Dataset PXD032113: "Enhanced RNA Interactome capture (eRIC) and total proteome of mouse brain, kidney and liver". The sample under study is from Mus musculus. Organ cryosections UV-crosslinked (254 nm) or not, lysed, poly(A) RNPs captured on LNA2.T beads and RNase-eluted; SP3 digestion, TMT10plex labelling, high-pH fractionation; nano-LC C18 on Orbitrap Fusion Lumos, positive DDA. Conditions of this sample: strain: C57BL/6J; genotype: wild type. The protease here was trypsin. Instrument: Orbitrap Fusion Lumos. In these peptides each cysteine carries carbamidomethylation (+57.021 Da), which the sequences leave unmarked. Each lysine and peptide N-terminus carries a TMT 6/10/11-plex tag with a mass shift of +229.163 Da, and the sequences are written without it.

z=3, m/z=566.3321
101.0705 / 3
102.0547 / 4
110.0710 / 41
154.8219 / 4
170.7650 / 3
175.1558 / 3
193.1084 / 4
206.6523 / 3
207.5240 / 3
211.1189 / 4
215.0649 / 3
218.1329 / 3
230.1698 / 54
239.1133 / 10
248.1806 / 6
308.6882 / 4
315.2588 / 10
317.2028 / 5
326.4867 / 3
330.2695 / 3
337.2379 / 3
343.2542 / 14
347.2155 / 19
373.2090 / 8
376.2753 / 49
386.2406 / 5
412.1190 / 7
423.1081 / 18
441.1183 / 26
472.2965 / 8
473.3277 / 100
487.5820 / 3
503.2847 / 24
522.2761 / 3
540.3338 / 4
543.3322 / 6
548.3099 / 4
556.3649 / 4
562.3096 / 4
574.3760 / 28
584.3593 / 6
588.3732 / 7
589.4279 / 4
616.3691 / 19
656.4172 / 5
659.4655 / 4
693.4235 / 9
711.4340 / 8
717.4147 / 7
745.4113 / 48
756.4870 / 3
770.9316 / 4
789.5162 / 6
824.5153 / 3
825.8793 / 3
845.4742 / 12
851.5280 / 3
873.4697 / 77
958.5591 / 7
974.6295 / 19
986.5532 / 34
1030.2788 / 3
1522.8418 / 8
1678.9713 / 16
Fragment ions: y1 +K = 376.2753 | y2 +P = 473.3277 | y3 +T = 574.3760 | y4 +H = 711.4340 | y5 +L = 824.5153 | b1 +I = 343.2542 | b2 +C = 503.2847 | b3 +L = 616.3691 | b4 +E = 745.4113 | b5 +Q = 873.4697 | b6 +L = 986.5532 | b7++ +H = 562.3096 | y3-H2O = 556.3649 | y4-H2O = 693.4235 | y4-H2O++ = 347.2155 | a1 = 315.2588 | a3 = 588.3732 | a4 = 717.4147 | a5 = 845.4742 | a6 = 958.5591 | int. HT-CO = 211.1189 | int. HT = 239.1133 | Imm-Q = 101.0705 | Imm-E = 102.0547 | Imm-H = 110.0710 | tag ion = 230.1698
Rank 1: ICLEQLHTPK - 99%
Molecular formula: C70[13C]8H131N17[15N]2O20S; Calculated mass: 1695.9748 Da; Intensity explained: 73%; Backbone bonds with an ion: 9 of 9; Measured neutral mass: 1695.974 Da